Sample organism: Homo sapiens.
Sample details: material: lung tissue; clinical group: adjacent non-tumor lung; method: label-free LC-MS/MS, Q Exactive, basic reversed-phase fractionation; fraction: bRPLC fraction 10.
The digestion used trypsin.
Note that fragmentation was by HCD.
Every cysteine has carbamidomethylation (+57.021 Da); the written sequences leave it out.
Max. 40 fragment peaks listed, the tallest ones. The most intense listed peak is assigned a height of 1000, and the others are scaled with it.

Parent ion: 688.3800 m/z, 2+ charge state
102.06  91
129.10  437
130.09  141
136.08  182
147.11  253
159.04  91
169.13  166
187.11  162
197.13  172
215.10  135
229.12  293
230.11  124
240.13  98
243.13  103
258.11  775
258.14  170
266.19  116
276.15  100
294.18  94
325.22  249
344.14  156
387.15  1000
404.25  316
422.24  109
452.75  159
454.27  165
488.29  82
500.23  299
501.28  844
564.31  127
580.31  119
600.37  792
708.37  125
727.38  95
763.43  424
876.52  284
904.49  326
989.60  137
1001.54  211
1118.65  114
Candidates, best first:
  [+43.0058]-DVELLYPVKEK (confidence 99%)
PTMs: carbamylation on the N-terminus
Calculated monoisotopic mass: 1374.7395 Da
Precursor mass error: +4.3 ppm
Peak assignments: y1 (147.11) | y2 (276.15) | y3 (404.25) | y5 (600.37) | y6 (763.43) | y7 (876.52) | y8 (989.60) | y9 (1118.65) | b1 (159.04) | b2 (258.11) | b3 (387.15) | b4 (500.23) | y1-H2O (129.10) | y1-NH3 (130.09) | y2-H2O (258.14) | a2 (230.11) | internal PV-CO (169.13) | internal PV (197.13) | internal VE (229.12) | internal EL (243.13) | internal PVK (325.22) | internal PVKE (454.27) | internal YPVK (488.29) | immonium E (102.06) | immonium Y (136.08)